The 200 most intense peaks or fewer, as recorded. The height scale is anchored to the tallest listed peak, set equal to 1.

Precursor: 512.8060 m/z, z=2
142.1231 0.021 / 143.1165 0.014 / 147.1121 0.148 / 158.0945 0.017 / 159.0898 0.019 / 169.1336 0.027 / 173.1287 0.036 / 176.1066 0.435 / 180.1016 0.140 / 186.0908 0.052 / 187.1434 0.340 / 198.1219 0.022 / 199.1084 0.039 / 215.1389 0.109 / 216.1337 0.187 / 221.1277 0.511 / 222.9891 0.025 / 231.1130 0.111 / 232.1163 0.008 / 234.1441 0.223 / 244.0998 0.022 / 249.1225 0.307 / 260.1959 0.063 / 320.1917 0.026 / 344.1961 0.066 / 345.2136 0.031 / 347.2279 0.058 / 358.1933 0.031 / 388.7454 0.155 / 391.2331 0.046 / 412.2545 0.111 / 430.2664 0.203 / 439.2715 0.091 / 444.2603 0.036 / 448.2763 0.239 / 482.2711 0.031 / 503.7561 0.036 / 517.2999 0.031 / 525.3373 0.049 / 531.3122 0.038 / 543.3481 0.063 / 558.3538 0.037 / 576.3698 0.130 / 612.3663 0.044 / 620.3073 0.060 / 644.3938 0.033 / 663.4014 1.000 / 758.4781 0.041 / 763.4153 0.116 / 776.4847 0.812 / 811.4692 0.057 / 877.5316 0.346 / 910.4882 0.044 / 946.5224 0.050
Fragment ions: 147.1121 (y1); 187.1434 (internal-TL-CO); 215.1389 (internal-TL); 216.1337 (y2-H2O); 221.1277 (a2); 231.1130 (b2-H2O); 232.1163 (b2-H2O iso1); 234.1441 (y2); 249.1225 (b2); 344.1961 (b3-H2O); 388.7454 (y7++); 430.2664 (y4-H2O); 439.2715 (y8++); 448.2763 (y4); 517.2999 (y5-H2O); 663.4014 (y6); 758.4781 (y7-H2O); 776.4847 (y7); 877.5316 (y8)
Sequence: FTLKSLTSK
Match probability: 0.90
Next best: FTLSKLTSK, probability 0.10
Modifications: none
Calculated monoisotopic mass: 1023.5964 Da
Backbone bonds with an ion: 6 of 8

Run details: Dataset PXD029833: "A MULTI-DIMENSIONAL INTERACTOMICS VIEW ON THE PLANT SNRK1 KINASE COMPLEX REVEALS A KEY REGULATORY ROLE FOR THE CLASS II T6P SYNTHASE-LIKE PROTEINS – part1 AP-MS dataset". Source species: Arabidopsis thaliana. The study maps the protein interaction landscape of the plant SnRK1 kinase complex in Arabidopsis. This part holds affinity purification–mass spectrometry runs of GSrhino-tagged SnRK1 subunits and interactors, expressed in cell cultures or seedlings, with some experiments using DSP cross-linking or digitonin. Proteins were cut into peptides with trypsin.